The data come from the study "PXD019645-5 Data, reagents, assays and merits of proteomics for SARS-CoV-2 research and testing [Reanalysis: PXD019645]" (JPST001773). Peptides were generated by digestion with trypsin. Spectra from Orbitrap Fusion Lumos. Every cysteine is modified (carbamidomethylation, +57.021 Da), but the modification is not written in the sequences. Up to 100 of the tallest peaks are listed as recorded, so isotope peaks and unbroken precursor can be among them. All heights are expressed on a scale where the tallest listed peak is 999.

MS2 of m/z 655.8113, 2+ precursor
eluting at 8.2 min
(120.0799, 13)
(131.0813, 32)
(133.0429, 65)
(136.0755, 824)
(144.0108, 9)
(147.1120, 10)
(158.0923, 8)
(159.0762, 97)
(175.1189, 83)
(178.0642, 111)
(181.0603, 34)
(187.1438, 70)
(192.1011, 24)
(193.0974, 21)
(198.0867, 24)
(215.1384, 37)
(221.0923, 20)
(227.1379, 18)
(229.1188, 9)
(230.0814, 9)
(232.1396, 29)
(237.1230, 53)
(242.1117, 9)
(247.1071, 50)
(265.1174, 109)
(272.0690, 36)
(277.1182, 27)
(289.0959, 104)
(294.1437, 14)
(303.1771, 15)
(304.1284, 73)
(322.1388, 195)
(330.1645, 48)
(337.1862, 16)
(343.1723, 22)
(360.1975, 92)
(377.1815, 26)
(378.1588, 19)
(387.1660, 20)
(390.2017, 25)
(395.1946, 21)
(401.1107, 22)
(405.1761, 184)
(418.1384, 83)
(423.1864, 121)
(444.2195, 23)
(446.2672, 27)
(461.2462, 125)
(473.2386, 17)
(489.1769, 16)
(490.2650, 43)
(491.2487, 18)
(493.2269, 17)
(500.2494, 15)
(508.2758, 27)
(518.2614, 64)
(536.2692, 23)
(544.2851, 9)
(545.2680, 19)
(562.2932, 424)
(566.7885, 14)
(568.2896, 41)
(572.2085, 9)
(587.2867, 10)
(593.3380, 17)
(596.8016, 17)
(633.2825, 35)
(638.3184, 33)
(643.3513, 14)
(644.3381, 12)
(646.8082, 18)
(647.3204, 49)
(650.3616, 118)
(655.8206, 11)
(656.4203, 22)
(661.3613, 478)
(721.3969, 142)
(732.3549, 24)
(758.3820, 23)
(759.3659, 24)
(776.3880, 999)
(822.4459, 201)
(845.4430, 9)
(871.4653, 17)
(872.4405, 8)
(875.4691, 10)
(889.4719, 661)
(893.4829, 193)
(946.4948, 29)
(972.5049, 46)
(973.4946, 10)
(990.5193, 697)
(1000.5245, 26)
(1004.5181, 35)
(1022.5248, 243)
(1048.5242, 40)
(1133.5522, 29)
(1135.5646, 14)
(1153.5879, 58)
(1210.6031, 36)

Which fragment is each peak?
y1	175.12
y2	232.14
y4	446.27
y5	593.34
y6	650.36
y7	721.40
y8	822.45
y9	893.48
y10	1022.52
b2	289.10
b3	418.14
b4	489.18
y1-17	158.09
y9-18	875.47
y10-18	1004.52
y11-17	1133.55
y11-18(2+)	566.79
b2-17	272.07
b3-17	401.11
b5-18	572.21
a1	133.04
p-18(2+)	646.81
F immonium	120.08

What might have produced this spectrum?
CQEATAGFTIGR
How sure: 99%

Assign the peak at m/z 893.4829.
The peak at m/z 893.4829 is assigned to y9, which represents the last 9 residues (ATAGFTIGR), charge 1+.

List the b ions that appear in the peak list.
b2, b3 and b4.

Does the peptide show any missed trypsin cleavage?
No, none.